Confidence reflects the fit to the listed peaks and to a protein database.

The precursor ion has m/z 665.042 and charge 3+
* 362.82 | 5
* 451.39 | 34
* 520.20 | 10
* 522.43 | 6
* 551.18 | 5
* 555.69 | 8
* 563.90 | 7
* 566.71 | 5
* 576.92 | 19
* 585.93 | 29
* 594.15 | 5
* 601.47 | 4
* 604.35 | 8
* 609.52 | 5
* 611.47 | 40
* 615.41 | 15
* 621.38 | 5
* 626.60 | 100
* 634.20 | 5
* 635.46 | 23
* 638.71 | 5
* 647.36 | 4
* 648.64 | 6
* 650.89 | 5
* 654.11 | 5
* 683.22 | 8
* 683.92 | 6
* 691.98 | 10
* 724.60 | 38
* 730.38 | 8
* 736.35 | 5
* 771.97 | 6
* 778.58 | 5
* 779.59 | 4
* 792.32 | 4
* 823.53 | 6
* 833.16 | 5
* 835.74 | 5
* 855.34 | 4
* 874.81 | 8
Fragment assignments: 451.39 = y1 +K(tmtpro); 611.47 = y2 +C(cam); 724.60 = y3 +L; 823.53 = y4 +V; 520.20 = y6++ +NT; 635.46 = b9++; 691.98 = b10++ +L; 626.60 = b9-H2O++; 683.22 = b10-H2O++
Proposed peptide: (tmtpro)-AIYTAMNTVLC(cam)K(tmtpro) 0.90
Mods: a TMTpro tag on the N-terminus, carbamidomethylation on C11 and a TMTpro tag on K12
Formula: C76[13C]14H151N17[15N]4O24S2
Matched intensity: 56%
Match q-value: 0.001
Source protein: Acyl-CoA dehydrogenase family member 10 (ACAD10, Q6JQN1)
Position in protein: 386-397
Species: Homo sapiens
Precursor neutral mass: 1992.104 Da

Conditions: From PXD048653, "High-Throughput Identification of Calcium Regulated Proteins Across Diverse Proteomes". This sample is of Homo sapiens origin. Sample conditions: strain: HEK293T; material: cell lysate, soluble fraction after heating; treatment: thermal gradient 42-62 °C (PISA). The digestion used trypsin. The mass spectrometer used was Orbitrap Eclipse, with CID as the fragmentation method. Fragment m/z values are accurate only to about 0.5.